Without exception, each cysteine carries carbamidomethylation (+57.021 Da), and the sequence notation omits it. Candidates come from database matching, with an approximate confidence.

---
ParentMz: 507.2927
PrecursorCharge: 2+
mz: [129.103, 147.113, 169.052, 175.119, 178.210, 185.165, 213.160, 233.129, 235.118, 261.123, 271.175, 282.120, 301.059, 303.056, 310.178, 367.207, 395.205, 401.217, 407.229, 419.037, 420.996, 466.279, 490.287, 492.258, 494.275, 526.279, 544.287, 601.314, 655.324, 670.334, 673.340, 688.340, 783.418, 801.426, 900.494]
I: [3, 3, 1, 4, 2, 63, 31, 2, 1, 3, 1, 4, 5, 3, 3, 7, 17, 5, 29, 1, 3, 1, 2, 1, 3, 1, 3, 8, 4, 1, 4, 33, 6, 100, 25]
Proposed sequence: IVLSGHPYK
Confidence: 99%
Modifications: none
Chemical formula: C48H76N12O12
Explained intensity: 89%
Cleavages seen: 8 of 8
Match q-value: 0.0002
Order taken from the database: none
Assignments: y1-H2O at 129.10, y1 at 147.11, a2 at 185.17, b2 at 213.16, PY-CO internal at 233.13, HP internal at 235.12, PY internal at 261.12, SGH internal at 282.12, y2 at 310.18, LSGH internal at 395.21, y7(2+) at 401.22, y3 at 407.23, y4-H2O at 526.28, y4 at 544.29, y5 at 601.31, y6-H2O at 670.33, y6 at 688.34, y7-H2O at 783.42, y7 at 801.43, y8 at 900.49

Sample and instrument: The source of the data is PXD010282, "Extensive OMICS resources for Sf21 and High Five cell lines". Organisms in this study: Spodoptera frugiperda and Trichoplusia ni. Recorded for this sample: strain: High Five; material: cells; extract: tryptic peptides, high pH reversed-phase prefractionated; method: MaxQuant Andromeda peak list, HCD FTMS. Proteolysis: trypsin. Multiply charged fragments may be listed at their singly charged m/z, since the data were charge-deconvoluted.